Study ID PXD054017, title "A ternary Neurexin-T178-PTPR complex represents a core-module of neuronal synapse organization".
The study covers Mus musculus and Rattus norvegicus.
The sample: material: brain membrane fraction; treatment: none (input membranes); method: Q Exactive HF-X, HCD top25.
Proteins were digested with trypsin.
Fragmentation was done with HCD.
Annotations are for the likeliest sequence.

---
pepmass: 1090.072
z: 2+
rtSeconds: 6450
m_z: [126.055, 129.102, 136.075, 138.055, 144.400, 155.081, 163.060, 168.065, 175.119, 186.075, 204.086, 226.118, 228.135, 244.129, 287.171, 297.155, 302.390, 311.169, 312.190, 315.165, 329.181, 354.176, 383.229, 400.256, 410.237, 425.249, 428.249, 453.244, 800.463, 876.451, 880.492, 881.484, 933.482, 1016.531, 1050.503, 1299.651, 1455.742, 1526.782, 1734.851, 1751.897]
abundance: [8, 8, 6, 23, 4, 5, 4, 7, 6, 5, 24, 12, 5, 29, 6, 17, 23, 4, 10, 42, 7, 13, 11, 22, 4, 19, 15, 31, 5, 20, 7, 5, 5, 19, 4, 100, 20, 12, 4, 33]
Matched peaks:
- internal PG, 155.081
- y1, 175.119
- b3-H2O, 226.118
- internal GVA, 228.135
- b3, 244.129
- a4, 287.171
- b4-H2O, 297.155
- b4, 315.165
- internal PGAAG, 354.176
- a5, 400.256
- b5-H2O, 410.237
- b5, 428.249
- internal PGAAGV, 453.244
- y8, 800.463
- y19²⁺, 876.451
- b11, 880.492
- b11+i, 881.484
- y10, 1016.531
- y13, 1299.651
- y15, 1455.742
- y16, 1526.782
- y19-NH3, 1734.851
- y19, 1751.897
Interpretation: SGVALPGAAGVPADSEAGLLEAAR
Confidence: highly likely, 90%
Molecular formula: C93H155N27O33
Calculated mass: 2178.1281 Da
Matched intensity: 71%
Bonds covered: 9 of 23
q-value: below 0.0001
Neutral mass: 2178.129 Da
Order not shown by the fragments: S1-V3, P6-A8, G10-V11, P12-D14, S15-E16, A17-A23